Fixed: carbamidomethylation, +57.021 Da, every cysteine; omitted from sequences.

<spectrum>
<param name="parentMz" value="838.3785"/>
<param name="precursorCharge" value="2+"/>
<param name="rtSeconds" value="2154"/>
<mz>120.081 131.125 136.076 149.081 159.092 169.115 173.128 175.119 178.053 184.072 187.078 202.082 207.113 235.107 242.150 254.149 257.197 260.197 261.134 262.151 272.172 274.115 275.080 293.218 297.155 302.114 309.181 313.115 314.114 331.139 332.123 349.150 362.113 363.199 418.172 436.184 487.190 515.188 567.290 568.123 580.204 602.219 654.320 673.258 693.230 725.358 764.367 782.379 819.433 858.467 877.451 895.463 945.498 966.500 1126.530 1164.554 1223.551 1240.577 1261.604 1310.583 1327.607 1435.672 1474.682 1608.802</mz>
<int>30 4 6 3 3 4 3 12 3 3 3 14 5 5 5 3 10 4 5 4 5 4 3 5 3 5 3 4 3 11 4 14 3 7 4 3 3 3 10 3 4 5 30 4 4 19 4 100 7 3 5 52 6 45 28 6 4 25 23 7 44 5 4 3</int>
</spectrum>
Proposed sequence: NSFSNCALGASGFTSR
Match confidence: secure, 99%
Modified residues: only the fixed ones | Error: +0.3 ppm | Bonds covered: 13 of 15 | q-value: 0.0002 | Stretches of unproven order: N1-S2, G12-F13
Peak annotations: 120.081 (Imm-F), 175.119 (y1), 184.072 (b2-H2O), 202.082 (b2), 207.113 (int(SF-CO)), 235.107 (int(SF)), 242.150 (int(ALG)), 262.151 (y2), 275.080 (int(NC)), 331.139 (b3-H2O), 332.123 (b3-NH3), 349.150 (b3), 362.113 (int(SNC)), 363.199 (y3), 418.172 (b4-H2O), 436.184 (b4), 567.290 (y5), 654.320 (y6), 693.230 (b6-NH3), 725.358 (y7), 764.367 (y8-H2O), 782.379 (y8), 877.451 (y9-H2O), 895.463 (y9), 966.500 (y10), 1126.530 (y11), 1223.551 (y12-NH3), 1240.577 (y12), 1310.583 (y13-NH3), 1327.607 (y13), 1474.682 (y14)

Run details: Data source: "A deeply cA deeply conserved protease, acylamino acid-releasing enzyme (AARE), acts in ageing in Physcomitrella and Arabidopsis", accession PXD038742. The study examines the role of acylamino acid-releasing enzymes (AARE), proteases acting on oxidized proteins, in plant ageing in the moss Physcomitrella and in Arabidopsis. Proteomics here covers immunoprecipitations of Citrine-tagged PpAARE isoforms from Physcomitrella protonema to identify the tagged protein and its interaction partners, including other AARE isoforms. Sample conditions: organism: Physcomitrella patens. Proteins were subjected to digestion with trypsin. The mass spectrometer used for acquisition was Q Exactive.